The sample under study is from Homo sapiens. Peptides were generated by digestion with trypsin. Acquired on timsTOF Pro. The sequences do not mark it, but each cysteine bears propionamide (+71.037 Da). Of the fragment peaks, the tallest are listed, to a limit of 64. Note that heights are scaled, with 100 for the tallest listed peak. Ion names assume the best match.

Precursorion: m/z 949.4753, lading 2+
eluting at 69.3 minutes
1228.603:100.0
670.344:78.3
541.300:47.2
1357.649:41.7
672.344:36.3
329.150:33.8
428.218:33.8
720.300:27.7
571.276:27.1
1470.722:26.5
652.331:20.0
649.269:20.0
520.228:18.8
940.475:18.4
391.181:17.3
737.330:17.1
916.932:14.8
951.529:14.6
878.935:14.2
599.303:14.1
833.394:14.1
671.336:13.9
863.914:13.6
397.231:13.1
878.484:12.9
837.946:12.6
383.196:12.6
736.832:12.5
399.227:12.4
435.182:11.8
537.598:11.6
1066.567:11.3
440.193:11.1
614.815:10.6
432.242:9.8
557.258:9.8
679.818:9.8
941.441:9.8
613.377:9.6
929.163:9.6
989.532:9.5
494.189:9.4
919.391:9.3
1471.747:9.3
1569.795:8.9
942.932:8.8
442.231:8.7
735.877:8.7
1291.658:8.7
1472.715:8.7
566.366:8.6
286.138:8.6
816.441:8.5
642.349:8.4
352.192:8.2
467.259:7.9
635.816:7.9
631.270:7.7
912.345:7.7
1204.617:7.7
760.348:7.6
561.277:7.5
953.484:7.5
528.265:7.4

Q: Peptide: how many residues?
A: 18 amino acid residues.

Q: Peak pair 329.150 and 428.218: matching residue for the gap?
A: Here the gap is 99.068, a match for valine (V) with its residue mass of 99.068.

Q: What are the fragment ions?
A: y3 +KDE at 391.181; y4 +E at 520.228; y5 +E at 649.269; y6 +A at 720.300; y7 +L at 833.394; y11 at 1228.603; y11++ at 614.815; y12 +E at 1357.649; y13 +L at 1470.722; y13++ at 735.877; y14 +V at 1569.795; b4 at 329.150; b5 +V at 428.218; b6 +L at 541.300; b7 +E at 670.344; b7-H2O at 652.331; a7 at 642.349; p-H2O++ at 940.475; int GEV at 286.138; int GEVL at 399.227

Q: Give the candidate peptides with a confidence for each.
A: AAGEVLEPANLLAEEKDE - 99%

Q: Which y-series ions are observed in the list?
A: y3, y4, y5, y6, y7, y11, y12, y13 and y14.

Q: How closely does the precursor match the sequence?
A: Compared with the calculated m/z (949.4731), the error amounts to +2.3 ppm.

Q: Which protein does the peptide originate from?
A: V-type proton ATPase subunit D (ATP6V1D, Q9Y5K8), residues 225 to 242.

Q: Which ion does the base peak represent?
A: m/z 1228.603 is due to y11, that is, the last 11 residues (PANLLAEEKDE), charge 1+.